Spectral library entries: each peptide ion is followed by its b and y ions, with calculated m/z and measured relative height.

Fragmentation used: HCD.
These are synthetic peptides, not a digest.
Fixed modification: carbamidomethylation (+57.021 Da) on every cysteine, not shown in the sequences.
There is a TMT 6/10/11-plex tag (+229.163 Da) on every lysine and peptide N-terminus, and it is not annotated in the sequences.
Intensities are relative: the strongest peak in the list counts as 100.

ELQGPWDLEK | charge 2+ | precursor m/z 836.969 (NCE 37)
359.213 100 b1,
376.276 63 y1,
472.297 60 b2,
505.318 32 y2,
508.784 1 y6++,
600.355 75 b3,
618.402 74 y3,
657.377 41 b4,
733.429 28 y4,
754.430 4 b5,
919.509 9 y5,
940.509 10 b6,
1016.561 30 y6,
1055.536 60 b7,
1073.583 49 y7,
1168.620 10 b8,
1201.641 8 y8,
1297.663 13 b9,
1314.725 13 y9

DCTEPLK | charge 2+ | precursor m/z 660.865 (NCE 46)
345.197 99 b1,
376.276 100 y1,
489.360 22 y2,
505.228 48 b2,
586.413 79 y3,
606.275 34 b3,
715.455 10 y4,
735.318 50 b4,
832.371 14 b5,
976.534 9 y6

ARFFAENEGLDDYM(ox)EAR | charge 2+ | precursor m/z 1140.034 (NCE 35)
175.119 100 y1,
246.156 71 y2,
301.207 18 b1,
375.199 15 y3,
457.308 22 b2,
685.297 31 y5,
740.375 27 b11++,
797.889 82 b12++,
800.324 29 y6,
822.482 13 b5,
879.420 25 b13++,
951.525 44 b6,
1194.610 27 b8,
1251.632 15 b9,
1479.743 87 b11,
1594.770 85 b12

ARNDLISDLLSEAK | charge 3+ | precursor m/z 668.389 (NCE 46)
229.158 5 b2++,
286.179 4 b3++,
301.207 3 b1,
343.693 100 b4++,
376.276 27 y1,
400.235 16 b5++,
447.313 34 y2,
456.777 10 b6++,
500.293 8 b7++,
557.806 88 b8++,
571.351 2 b3,
576.355 12 y3,
614.348 5 b9++,
663.387 34 y4,
686.378 21 b4,
776.472 9 y5,
799.462 7 b5,
889.556 2 y6,
912.546 2 b6,
999.578 1 b7,
1091.615 1 y8,
1114.605 26 b8,
1227.689 1 b9

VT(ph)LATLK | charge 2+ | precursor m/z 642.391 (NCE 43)
329.239 69 b1,
376.276 100 y1,
489.360 45 y2,
590.407 58 y3,
661.445 45 y4,
694.374 2 b4,
774.529 36 y5

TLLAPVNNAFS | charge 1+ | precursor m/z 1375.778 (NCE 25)
331.218 4 b1,
444.302 12 b2,
552.241 1 y5,
557.386 34 b3,
628.423 100 b4,
725.476 3 b5,
748.362 31 y7,
819.400 11 y8,
824.544 20 b6,
932.484 2 y9,
938.587 10 b7,
1045.568 2 y10,
1052.630 11 b8,
1123.667 19 b9,
1270.736 22 b10

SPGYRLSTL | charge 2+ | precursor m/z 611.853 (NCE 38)
132.102 10 y1,
233.150 24 y2,
317.202 100 b1,
320.182 3 y3,
395.724 43 b5++,
452.266 6 b6++,
453.756 4 y8++,
471.276 40 b3,
495.782 10 b7++,
546.306 24 b8++,
589.367 6 y5,
634.340 27 b4,
752.430 3 y6,
790.441 1 b5,
809.452 7 y7,
906.504 89 y8

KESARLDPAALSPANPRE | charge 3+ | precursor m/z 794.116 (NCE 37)
342.177 1 y6++,
358.739 2 b2++,
401.214 6 y3,
515.824 8 b5++,
572.366 3 b6++,
587.428 3 b1,
629.880 100 b7++,
683.347 5 y6,
713.925 2 b9++,
716.471 3 b2,
749.443 4 b10++,
770.379 4 y7,
805.985 2 b11++,
832.939 2 y16++,
849.501 4 b12++,
883.463 3 y8,
933.546 2 b14++,
954.500 2 y9,
990.568 3 b15++,
1025.537 2 y10,
1030.641 2 b5,
1122.590 47 y11

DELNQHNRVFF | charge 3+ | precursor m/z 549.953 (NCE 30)
166.086 67 y1,
313.155 41 y2,
345.197 35 b1,
410.217 53 y6++,
474.240 100 b2,
483.746 26 b6++,
531.267 11 y8++,
540.767 20 b7++,
568.324 18 y4,
587.324 71 b3,
587.809 8 y9++,
618.818 70 b8++,
652.331 5 y10++,
668.352 67 b9++,
682.367 83 y5,
701.367 61 b4,
741.886 42 b10++,
819.426 59 y6,
829.425 42 b5,
947.485 9 y7,
1061.528 3 y8